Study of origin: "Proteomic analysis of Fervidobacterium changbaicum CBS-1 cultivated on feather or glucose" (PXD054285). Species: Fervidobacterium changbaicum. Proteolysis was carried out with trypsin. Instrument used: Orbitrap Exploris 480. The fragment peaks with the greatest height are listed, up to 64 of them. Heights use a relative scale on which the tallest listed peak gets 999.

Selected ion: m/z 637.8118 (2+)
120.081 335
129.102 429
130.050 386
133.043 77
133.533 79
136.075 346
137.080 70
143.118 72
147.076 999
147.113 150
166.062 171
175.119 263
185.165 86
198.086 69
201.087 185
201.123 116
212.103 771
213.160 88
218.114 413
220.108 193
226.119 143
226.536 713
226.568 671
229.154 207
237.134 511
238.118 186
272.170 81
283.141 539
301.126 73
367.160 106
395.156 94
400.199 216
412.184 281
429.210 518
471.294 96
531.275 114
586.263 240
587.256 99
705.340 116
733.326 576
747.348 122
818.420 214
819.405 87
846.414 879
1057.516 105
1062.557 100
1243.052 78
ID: VHYGEFLPNAQ
Estimated probability: 99%
Mods: none | Theoretical neutral mass: 1273.6091 Da | Precursor error: -0.1 ppm | Cleavages seen: 7 of 10 | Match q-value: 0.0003 | Protein match: Pyruvate, phosphate dikinase (CBS1_01605, A0ABX5QQD2) | Neutral mass: 1273.609 Da | Peptide ends: one end was not made by the enzyme | Order not fixed by the main ion series: V1-H2, G4-E5, P8-N9
Peak assignments:
120.081 335 immonium F
129.102 429 ?
130.050 386 y1-NH3
133.043 77 ?
133.533 79 ?
136.075 346 immonium Y
137.080 70 immonium Y 13C
143.118 72 ?
147.076 999 y1
147.113 150 ?
166.062 171 ?
175.119 263 ?
185.165 86 ?
198.086 69 ?
201.087 185 y2-NH3
201.123 116 ?
212.103 771 int. PN
213.160 88 ?
218.114 413 y2
220.108 193 ?
226.119 143 ?
226.536 713 ?
226.568 671 ?
229.154 207 ?
237.134 511 b2
238.118 186 ?
272.170 81 ?
283.141 539 int. PNA
301.126 73 ?
367.160 106 ?
395.156 94 ?
400.199 216 b3
412.184 281 y4-NH3
429.210 518 y4
471.294 96 ?
531.275 114 ?
586.263 240 b5
587.256 99 ?
705.340 116 a6
733.326 576 b6
747.348 122 ?
818.420 214 a7
819.405 87 ?
846.414 879 b7
1057.516 105 b9
1062.557 100 ?
1243.052 78 ?